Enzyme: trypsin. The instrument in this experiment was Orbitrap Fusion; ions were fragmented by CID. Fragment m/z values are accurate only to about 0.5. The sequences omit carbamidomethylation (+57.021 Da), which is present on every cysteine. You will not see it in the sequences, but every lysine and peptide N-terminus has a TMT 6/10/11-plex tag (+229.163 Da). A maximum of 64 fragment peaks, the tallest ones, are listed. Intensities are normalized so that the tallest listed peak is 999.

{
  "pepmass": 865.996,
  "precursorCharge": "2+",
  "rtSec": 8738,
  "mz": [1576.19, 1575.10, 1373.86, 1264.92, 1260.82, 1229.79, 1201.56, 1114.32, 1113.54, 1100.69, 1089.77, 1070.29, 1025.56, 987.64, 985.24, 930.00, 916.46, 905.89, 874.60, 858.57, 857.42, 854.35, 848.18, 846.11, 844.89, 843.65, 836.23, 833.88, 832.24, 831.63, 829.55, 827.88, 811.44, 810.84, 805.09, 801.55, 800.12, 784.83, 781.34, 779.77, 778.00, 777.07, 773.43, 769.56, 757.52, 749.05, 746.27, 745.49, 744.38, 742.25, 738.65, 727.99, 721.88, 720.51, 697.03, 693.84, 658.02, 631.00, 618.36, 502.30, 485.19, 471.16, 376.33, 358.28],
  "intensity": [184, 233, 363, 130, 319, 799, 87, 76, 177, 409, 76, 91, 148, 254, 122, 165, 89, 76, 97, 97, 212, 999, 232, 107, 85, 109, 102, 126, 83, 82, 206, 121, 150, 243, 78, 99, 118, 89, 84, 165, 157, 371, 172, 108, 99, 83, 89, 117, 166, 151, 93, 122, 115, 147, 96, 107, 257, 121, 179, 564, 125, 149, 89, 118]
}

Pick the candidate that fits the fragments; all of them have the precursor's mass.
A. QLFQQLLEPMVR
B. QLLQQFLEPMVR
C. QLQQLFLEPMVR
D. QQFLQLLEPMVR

A
Per candidate, the matched b and y ions number 16 for A, 10 for B, 10 for C and 12 for D.

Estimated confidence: near certain
Peak assignments: 502.30 = y4, 744.38 = y6, 1113.54 = y9, 1260.82 = y10, 1373.86 = y11, 358.28 = b1, 471.16 = b2, 618.36 = b3, 874.60 = b5, 987.64 = b6, 1100.69 = b7, 1229.79 = b8, 485.19 = y4-NH3